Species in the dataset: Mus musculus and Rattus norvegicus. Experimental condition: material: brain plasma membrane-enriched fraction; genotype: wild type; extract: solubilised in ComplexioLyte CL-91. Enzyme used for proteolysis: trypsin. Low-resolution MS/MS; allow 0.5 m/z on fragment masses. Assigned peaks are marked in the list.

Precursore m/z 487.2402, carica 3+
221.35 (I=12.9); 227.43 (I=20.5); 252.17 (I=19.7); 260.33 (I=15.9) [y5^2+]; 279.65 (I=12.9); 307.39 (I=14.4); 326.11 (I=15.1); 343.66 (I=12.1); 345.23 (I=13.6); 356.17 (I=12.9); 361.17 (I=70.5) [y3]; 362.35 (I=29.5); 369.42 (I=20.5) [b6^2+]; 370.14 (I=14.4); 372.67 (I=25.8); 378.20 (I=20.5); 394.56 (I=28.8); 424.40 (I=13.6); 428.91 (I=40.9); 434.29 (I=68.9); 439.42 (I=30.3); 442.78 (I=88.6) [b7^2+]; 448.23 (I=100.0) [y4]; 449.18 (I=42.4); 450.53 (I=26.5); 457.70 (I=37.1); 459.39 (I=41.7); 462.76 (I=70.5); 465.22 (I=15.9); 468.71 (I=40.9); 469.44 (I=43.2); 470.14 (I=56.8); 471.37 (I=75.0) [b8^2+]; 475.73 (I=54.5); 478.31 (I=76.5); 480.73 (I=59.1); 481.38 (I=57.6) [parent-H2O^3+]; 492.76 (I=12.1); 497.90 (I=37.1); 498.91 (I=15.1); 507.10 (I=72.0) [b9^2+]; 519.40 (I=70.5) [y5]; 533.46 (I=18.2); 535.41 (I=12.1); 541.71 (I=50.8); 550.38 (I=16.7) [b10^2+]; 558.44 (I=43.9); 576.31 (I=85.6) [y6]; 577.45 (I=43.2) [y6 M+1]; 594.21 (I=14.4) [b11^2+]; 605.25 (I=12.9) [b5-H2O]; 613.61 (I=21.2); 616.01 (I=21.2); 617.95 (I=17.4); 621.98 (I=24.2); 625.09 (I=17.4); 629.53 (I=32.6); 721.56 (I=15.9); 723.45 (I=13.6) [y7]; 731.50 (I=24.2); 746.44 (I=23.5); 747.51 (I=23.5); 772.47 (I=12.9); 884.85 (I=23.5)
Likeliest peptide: GIHEWNFGASSVR
Confidence in the match: confident, 99%
Alternative assignments: n/a
Calculated monoisotopic mass: 1458.7004 Da; Precursor error: -1.1 ppm; Explained intensity: 35%; Cleavages seen: 6 of 12; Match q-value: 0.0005; Organism: Mus musculus; Neutral mass: 1458.699 Da; Order not fixed by the main ion series: G1-N6, V12-R13